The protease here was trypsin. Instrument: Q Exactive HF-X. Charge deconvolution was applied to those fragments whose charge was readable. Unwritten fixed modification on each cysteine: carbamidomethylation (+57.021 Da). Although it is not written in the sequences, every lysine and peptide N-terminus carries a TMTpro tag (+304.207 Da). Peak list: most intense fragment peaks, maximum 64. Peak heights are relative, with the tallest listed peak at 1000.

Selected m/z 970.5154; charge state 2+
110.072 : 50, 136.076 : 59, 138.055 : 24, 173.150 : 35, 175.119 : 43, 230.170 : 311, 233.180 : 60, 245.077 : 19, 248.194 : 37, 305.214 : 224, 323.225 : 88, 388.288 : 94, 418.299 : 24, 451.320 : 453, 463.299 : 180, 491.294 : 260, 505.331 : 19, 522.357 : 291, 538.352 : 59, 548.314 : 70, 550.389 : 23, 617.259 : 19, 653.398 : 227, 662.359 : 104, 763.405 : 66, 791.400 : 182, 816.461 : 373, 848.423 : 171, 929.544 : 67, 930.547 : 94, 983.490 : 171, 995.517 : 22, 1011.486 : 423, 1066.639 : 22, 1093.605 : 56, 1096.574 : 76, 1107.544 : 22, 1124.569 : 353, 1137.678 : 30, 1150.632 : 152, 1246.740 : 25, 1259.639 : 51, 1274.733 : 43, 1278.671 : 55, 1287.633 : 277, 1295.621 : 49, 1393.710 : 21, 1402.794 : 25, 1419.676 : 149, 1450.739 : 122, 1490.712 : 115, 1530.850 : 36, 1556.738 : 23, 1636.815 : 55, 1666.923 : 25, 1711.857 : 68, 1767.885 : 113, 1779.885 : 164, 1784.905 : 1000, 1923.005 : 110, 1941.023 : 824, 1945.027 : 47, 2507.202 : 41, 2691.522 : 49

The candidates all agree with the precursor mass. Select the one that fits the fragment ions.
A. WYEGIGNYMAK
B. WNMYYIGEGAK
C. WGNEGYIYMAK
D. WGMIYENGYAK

C, i.e. WGNEGYIYMAK. Matched b and y ions per candidate: 7 for A, 3 for B, 14 for C and 4 for D.

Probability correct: 0.99
Annotated peaks: y_1 at 451.320; y_2 at 522.357; y_3 at 653.398; y_4 at 816.461; y_5 at 929.544; y_8 at 1278.671; b_1 at 491.294; b_2 at 548.314; b_3 at 662.359; b_4 at 791.400; b_5 at 848.423; b_6 at 1011.486; b_7 at 1124.569; b_8 at 1287.633; y_2-NH3 at 505.331; b_7-NH3 at 1107.544; a_1 at 463.299; a_4 at 763.405; a_6 at 983.490; a_7 at 1096.574; a_8 at 1259.639; immonium Y at 136.076; whole tag at 305.214